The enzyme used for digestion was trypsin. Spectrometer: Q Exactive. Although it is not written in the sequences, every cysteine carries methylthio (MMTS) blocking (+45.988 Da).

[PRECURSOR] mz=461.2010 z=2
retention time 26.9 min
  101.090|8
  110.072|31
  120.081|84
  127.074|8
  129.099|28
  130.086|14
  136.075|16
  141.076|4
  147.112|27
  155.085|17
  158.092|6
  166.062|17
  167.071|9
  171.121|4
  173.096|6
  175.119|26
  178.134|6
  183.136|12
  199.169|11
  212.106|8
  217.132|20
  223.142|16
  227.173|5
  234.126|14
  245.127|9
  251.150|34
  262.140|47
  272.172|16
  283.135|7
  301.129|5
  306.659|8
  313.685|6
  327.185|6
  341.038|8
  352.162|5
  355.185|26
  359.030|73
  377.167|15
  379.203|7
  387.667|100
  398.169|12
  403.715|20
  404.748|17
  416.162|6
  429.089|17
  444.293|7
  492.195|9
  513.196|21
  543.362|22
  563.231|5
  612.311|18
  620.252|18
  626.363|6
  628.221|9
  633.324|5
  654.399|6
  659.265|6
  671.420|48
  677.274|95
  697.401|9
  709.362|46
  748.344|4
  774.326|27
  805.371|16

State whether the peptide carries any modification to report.
Modifications to report: none.

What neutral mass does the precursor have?
920.387 Da, i.e. (m/z − 1.00728) × 2.

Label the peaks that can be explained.
y1: 147.11
y2: 262.14
y3: 377.17
y4: 492.20
y5: 563.23
y6: 620.25
y7: 677.27
y8: 774.33
y8++: 387.67
b2: 245.13
y1-NH3: 130.09
y7-H2O: 659.27
a2: 217.13
PGGAD internal: 398.17
PGGADD internal: 513.20
imm(F): 120.08

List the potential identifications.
{"FPGGADDDK": "99%"}

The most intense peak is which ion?
m/z 387.667 represents y8++, namely the last 8 residues (PGGADDDK), charge 2+.

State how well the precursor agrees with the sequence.
theoretical_mz=461.2011; error=-0.1 ppm.

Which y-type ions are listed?
y1, y2, y3, y4, y5, y6, y7 and y8.

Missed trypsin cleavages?
Zero missed sites.